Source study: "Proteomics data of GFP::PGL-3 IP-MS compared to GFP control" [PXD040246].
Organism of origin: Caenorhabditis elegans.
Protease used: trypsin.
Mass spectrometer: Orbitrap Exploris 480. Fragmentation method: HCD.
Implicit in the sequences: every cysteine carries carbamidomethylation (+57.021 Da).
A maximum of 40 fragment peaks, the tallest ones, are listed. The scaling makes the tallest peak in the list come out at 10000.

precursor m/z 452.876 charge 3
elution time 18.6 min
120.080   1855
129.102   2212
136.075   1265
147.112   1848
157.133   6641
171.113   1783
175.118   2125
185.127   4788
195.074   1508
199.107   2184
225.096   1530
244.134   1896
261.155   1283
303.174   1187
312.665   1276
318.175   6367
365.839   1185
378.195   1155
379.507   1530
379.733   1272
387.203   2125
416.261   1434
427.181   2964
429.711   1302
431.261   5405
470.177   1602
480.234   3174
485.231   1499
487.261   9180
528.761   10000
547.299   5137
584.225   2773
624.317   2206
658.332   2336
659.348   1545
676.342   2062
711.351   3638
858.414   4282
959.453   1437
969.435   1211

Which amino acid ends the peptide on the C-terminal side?
Arginine, written R.

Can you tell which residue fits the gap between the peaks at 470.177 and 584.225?
Gap: 114.048 | Match: asparagine (N) | Residue mass: 114.043

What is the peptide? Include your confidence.
#1 HSMNNPEMLQR, probability 0.99

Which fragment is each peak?
mz,ion
547.299,y_4
584.225,b_5
658.332,y_5-H2O
175.118,y_1
387.203,y_6(2+)
676.342,y_5
470.177,b_4
225.096,b_2
416.261,y_3
303.174,y_2
378.195,y_6-H2O(2+)

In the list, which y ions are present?
y1, y2, y3, y4, y5 and y6.

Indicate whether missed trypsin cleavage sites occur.
The peptide contains none.

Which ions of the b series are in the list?
b2, b4 and b5.